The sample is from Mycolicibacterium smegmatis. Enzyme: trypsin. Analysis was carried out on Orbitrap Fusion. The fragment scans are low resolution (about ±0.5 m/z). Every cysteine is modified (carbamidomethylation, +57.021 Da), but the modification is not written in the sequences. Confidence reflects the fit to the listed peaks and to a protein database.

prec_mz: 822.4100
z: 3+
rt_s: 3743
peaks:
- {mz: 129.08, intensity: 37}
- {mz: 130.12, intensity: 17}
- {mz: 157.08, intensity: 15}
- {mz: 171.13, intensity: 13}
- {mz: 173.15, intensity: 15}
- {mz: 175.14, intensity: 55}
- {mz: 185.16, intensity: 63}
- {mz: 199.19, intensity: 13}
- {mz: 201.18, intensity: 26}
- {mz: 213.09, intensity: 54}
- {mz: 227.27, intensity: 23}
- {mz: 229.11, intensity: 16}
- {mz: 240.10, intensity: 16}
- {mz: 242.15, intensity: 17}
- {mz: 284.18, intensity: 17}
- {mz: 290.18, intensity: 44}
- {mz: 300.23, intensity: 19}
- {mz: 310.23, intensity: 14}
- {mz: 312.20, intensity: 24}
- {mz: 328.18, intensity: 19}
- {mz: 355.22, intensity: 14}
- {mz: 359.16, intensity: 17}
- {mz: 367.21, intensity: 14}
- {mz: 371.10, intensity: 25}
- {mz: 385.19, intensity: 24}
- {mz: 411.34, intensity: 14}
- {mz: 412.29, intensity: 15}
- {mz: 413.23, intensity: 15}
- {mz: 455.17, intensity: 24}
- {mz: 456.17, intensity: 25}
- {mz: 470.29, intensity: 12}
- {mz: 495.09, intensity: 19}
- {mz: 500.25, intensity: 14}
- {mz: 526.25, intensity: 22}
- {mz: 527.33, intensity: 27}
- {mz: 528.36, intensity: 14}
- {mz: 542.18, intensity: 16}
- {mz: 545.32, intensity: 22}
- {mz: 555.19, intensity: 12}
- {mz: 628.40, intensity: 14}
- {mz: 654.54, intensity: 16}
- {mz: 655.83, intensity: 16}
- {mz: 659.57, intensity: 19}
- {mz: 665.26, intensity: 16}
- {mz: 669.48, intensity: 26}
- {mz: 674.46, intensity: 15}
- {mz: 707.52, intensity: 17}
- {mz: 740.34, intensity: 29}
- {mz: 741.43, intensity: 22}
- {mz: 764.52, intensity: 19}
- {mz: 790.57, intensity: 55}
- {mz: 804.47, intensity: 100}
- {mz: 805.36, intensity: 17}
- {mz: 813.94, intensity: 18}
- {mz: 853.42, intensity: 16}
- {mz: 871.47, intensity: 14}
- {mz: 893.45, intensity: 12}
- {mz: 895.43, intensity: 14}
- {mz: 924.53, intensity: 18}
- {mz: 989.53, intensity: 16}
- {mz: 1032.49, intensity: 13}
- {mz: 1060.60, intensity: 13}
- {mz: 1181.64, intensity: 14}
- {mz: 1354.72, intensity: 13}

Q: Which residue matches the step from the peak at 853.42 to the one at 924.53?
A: Measured gap 71.11 versus residue mass 71.04: a match to alanine (A).

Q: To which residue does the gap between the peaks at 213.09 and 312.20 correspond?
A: gap=99.11; residue=valine (V); residue mass=99.07

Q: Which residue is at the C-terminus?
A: Lysine, symbol K.

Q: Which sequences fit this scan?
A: IVVESTGAEPETAEQALAAADGHAK
ID confidence: 0.99

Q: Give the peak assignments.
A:
y1-H2O 129.08
a2 185.16
y2-NH3 201.18
b2 213.09
a3 284.18
b3 312.20
y3 355.22
y4 412.29
a4 413.23
y15^3+ 495.09
a5 500.25
y5 527.33
y7 669.48
b14^2+ 707.52
y8 740.34
y16^2+ 790.57
y9 853.42
y10 924.53
y12 1181.64

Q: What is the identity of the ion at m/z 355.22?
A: The annotation at m/z 355.22 is y3, which stands for the last 3 residues (HAK), charge 1+.

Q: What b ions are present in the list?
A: b2, b3 and b14.